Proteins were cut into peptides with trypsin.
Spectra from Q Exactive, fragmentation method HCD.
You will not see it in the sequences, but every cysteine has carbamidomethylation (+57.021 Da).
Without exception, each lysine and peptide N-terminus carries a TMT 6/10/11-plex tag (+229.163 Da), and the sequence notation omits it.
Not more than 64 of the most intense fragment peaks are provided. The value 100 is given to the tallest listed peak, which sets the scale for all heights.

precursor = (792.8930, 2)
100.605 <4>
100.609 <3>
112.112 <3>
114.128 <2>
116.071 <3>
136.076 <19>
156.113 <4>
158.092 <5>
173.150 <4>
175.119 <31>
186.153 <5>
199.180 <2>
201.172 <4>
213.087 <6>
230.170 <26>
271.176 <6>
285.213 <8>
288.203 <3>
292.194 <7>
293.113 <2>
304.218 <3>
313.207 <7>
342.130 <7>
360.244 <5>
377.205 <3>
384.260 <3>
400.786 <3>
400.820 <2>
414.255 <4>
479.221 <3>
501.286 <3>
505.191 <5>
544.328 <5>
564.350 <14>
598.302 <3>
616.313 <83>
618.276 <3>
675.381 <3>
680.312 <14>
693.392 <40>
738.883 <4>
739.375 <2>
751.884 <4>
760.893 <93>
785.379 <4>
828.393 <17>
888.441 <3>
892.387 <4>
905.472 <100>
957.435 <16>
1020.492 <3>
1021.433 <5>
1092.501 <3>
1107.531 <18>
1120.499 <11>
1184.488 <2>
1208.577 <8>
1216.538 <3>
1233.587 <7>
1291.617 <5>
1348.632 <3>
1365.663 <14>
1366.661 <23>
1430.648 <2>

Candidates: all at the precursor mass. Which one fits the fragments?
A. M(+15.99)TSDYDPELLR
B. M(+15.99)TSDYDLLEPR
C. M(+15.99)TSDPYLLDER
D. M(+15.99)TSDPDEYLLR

Best fit: D

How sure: 99%
Fragment matches: {"imm. Y": 136.076, "y1-NH3": 158.092, "y1": 175.119, "cleaved tag": 230.170, "y2-NH3": 271.176, "y2": 288.203, "PDE internal": 342.130, "b1": 377.205, "y3-NH3": 384.260, "b2-CH4SO": 414.255, "b3-CH4SO": 501.286, "PDEY internal": 505.191, "y4": 564.350, "b4-CH4SO": 616.313, "PDEYL internal": 618.276, "y5-H2O": 675.381, "b4": 680.312, "y5": 693.392, "precursor-CH4SO++": 760.893, "b6-CH4SO": 828.393, "y7-NH3": 888.441, "b6": 892.387, "y7": 905.472, "b7-CH4SO": 957.435, "y8": 1020.492, "b7": 1021.433, "y9": 1107.531, "b8-CH4SO": 1120.499, "b8": 1184.488, "y10": 1208.577, "b9-CH4SO": 1233.587}